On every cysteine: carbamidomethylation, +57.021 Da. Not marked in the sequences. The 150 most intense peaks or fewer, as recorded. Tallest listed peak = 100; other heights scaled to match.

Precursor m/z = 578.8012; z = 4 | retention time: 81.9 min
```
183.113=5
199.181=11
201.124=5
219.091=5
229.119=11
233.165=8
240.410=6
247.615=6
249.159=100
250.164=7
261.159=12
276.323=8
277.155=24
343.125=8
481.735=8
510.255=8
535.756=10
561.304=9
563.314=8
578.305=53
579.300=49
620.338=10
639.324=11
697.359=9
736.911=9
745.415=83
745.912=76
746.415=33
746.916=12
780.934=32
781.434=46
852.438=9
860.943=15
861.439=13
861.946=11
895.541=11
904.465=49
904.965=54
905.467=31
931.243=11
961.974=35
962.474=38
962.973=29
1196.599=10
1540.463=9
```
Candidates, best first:
  YLLDSCAPLLRYLSHSEFK (confidence 90%)
Molecular formula: C106H162N26O30S
Matched intensity: 73%
Backbone bonds with an ion: 7 of 18
Protein: Stalled ribosome sensor GCN1 (GCN1, Q92616)
Observed mass: 2311.176 Da
Order not fixed by the main ion series: Y1-L2, P8-H15, S16-K19
Peak labels:
- y4, 510.255
- y12²⁺, 745.415
- y13²⁺, 780.934
- y14²⁺, 860.943
- y15²⁺, 904.465
- y16²⁺, 961.974
- b2, 277.155
- y12-NH3²⁺, 736.911
- y14-NH3²⁺, 852.438
- a2, 249.159
- int LS-H2O, 183.113
- int LS, 201.124
- int LD, 229.119
- a2 iso1, 250.164
- y12²⁺ iso1, 745.912
- y12²⁺ iso2, 746.415
- y12²⁺ iso3, 746.916
- y13²⁺ iso1, 781.434
- y14²⁺ iso1, 861.439
- y14²⁺ iso2, 861.946
- y15²⁺ iso1, 904.965
- y15²⁺ iso2, 905.467
- y16²⁺ iso1, 962.474
- y16²⁺ iso2, 962.973

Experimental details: Sample source (organism): Homo sapiens. Sample details: strain: U2OS; treatment: hydroxyurea; time: 2 h; extract: His10-SUMO-2 conjugate purification (denaturing). The proteins underwent trypsin digestion. The experiment used HCD for fragmentation.